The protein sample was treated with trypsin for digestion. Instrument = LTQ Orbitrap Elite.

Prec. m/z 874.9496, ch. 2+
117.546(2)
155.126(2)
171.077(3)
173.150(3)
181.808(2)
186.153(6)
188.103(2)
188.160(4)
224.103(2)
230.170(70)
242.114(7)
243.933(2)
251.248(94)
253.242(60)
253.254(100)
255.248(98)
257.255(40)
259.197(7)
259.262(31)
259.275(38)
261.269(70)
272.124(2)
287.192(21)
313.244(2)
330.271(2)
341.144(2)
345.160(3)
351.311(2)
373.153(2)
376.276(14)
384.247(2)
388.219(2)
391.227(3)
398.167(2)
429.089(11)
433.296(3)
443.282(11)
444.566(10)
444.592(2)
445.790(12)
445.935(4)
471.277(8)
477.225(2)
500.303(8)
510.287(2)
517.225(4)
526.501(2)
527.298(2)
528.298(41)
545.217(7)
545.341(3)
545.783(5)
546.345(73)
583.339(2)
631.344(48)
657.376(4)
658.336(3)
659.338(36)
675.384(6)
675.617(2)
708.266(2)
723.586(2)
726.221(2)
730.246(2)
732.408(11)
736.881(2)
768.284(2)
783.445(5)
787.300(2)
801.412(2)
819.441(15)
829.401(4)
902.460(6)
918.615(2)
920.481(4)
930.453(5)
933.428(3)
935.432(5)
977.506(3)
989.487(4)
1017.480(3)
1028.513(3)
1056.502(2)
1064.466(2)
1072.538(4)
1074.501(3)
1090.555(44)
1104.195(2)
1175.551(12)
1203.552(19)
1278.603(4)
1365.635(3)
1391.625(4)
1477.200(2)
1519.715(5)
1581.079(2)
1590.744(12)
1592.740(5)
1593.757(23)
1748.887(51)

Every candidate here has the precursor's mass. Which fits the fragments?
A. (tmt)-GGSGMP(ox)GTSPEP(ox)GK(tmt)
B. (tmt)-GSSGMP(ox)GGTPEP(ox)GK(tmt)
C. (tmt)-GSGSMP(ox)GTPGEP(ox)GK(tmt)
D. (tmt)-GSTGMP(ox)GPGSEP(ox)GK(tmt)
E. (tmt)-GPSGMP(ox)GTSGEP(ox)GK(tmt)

The answer is (tmt)-GPSGMP(ox)GTSGEP(ox)GK(tmt), option E. Looking at matched b and y ions, we get 7 for A, 7 for B, 9 for C, 9 for D and 22 for E.

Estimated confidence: 0.90
Peaks accounted for: int PSG-H2O at 224.10, cleaved tag at 230.17, int PSG at 242.11, a1 at 259.20, int P(ox)GT at 272.12, b1 at 287.19, int PSGM at 373.15, y1 at 376.28, b2 at 384.25, y2 at 433.30, a3 at 443.28, b3 at 471.28, a4 at 500.30, b4-H2O at 510.29, b4 at 528.30, int P(ox)GTSGE at 545.22, y9 2+ at 545.78, y3 at 546.35, a5 at 631.34, y4-H2O at 657.38, b5 at 659.34, y4 at 675.38, y5 at 732.41, a7 at 801.41, y6 at 819.44, b7 at 829.40, a8 at 902.46, y7 at 920.48, b8 at 930.45, y8 at 977.51, a9 at 989.49, b9 at 1017.48, b10-H2O at 1056.50, y9-H2O at 1072.54, b10 at 1074.50, y9 at 1090.56, a11 at 1175.55, b11 at 1203.55, y11 at 1278.60, y12 at 1365.64, parent at 1748.89